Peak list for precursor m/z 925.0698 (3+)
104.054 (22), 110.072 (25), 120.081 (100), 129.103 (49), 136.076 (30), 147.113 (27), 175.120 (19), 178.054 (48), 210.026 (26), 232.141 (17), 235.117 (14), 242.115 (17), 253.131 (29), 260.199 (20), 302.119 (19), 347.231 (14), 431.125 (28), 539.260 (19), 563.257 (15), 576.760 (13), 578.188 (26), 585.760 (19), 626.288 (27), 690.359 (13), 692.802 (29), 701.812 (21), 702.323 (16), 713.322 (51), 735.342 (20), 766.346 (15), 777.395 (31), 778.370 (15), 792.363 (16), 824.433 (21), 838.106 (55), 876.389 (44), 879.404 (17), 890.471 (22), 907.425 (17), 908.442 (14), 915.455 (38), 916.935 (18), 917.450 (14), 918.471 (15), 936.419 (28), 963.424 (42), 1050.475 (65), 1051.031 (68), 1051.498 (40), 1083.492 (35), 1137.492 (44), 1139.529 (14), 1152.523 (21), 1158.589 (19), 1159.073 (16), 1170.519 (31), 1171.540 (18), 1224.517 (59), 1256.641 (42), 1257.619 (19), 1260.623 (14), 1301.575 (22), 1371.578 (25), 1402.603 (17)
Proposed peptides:
1. RGSFDATGSGFSMTFSSSSYSSSGYGR, very high
Modifications: none
Chemical formula: C117H169N33O44S
Monoisotopic mass: 2772.1722 Da
Mass error: +5.5 ppm
Matched intensity: 46%
Protein: Plectin (Plec, Q9QXS1)
Assignments:
104.054 22 immonium M
110.072 25 n/a
120.081 100 immonium F
129.103 49 n/a
136.076 30 immonium Y
147.113 27 n/a
175.120 19 y1
178.054 48 n/a
210.026 26 n/a
232.141 17 y2
235.117 14 n/a
242.115 17 n/a
253.131 29 n/a
260.199 20 n/a
302.119 19 n/a
347.231 14 n/a
431.125 28 n/a
539.260 19 y5
563.257 15 b5
576.760 13 b12-H2O(2+)
578.188 26 n/a
585.760 19 b12(2+)
626.288 27 y6
690.359 13 n/a
692.802 29 b14-H2O(2+)
701.812 21 b14(2+)
702.323 16 n/a
713.322 51 y7
735.342 20 b7
766.346 15 b15-H2O(2+)
777.395 31 n/a
778.370 15 n/a
792.363 16 b8
824.433 21 n/a
838.106 55 n/a
876.389 44 y8
879.404 17 b9
890.471 22 n/a
907.425 17 n/a
908.442 14 n/a
915.455 38 n/a
916.935 18 n/a
917.450 14 n/a
918.471 15 n/a
936.419 28 b10
963.424 42 y9
1050.475 65 n/a
1051.031 68 n/a
1051.498 40 n/a
1083.492 35 b11
1137.492 44 y11
1139.529 14 n/a
1152.523 21 b12-H2O
1158.589 19 n/a
1159.073 16 n/a
1170.519 31 b12
1171.540 18 n/a
1224.517 59 y12
1256.641 42 n/a
1257.619 19 n/a
1260.623 14 n/a
1301.575 22 b13
1371.578 25 y13
1402.603 17 b14

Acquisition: This one is from Mus musculus. The enzyme used for digestion was trypsin. Instrument used: Orbitrap Exploris 480. Fragmentation used: HCD.